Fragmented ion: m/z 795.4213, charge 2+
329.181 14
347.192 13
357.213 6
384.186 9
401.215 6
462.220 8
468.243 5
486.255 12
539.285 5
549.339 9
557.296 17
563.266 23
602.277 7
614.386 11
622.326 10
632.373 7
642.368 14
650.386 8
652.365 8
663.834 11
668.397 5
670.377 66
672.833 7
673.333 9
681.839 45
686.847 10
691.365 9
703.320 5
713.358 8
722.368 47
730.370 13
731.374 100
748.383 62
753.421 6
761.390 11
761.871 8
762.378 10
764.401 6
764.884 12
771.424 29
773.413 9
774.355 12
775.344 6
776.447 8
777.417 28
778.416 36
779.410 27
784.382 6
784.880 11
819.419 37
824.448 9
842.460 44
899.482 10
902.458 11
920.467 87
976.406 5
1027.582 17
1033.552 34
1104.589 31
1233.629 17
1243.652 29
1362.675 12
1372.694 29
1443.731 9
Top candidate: KVEEAITAGKTDEAK, 0.99
Modified residues: none
Monoisotopic mass: 1588.8308 Da
Mass error: -1.7 ppm
Share of listed intensity explained: 76%
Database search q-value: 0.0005
Measured neutral mass: 1588.828 Da
Order not shown by the fragments: none
Explained peaks:
* 329.181 = y(3)-H2O
* 347.192 = y(3)
* 357.213 = b(3)
* 462.220 = y(4)
* 468.243 = b(4)-H2O
* 486.255 = b(4)
* 539.285 = b(5)-H2O
* 557.296 = b(5)
* 563.266 = y(5)
* 622.326 = b(12)^2+
* 652.365 = b(6)-H2O
* 670.377 = b(6)
* 672.833 = y(13)-H2O^2+
* 673.333 = y(13)-NH3^2+
* 681.839 = y(13)^2+
* 686.847 = b(13)^2+
* 691.365 = y(6)
* 713.358 = b(14)-H2O^2+
* 722.368 = b(14)^2+
* 730.370 = y(7)-H2O
* 731.374 = y(14)^2+
* 748.383 = y(7)
* 771.424 = b(7)
* 819.419 = y(8)
* 824.448 = b(8)-H2O
* 842.460 = b(8)
* 899.482 = b(9)
* 902.458 = y(9)-H2O
* 920.467 = y(9)
* 1027.582 = b(10)
* 1033.552 = y(10)
* 1104.589 = y(11)
* 1233.629 = y(12)
* 1243.652 = b(12)
* 1362.675 = y(13)
* 1372.694 = b(13)
* 1443.731 = b(14)

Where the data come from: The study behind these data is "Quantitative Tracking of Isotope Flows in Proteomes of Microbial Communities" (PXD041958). The study develops a proteomic stable isotope probing method that identifies and quantifies 15N incorporation into thousands of proteins from microbial community samples. It was validated with acid mine drainage biofilm standards of known 15N enrichment and then used to follow 15N flow from established into regrowing biofilms over time. These runs are repeat injections of one dynamic SIP sample at the first time point. Sample conditions: organism: acid mine drainage microbial community; material: biofilm; time: time point 0; setting: laboratory bioreactor, 40 °C, aerobic. Proteins were digested with trypsin. Note that the data were acquired on LTQ Orbitrap Velos with CID fragmentation.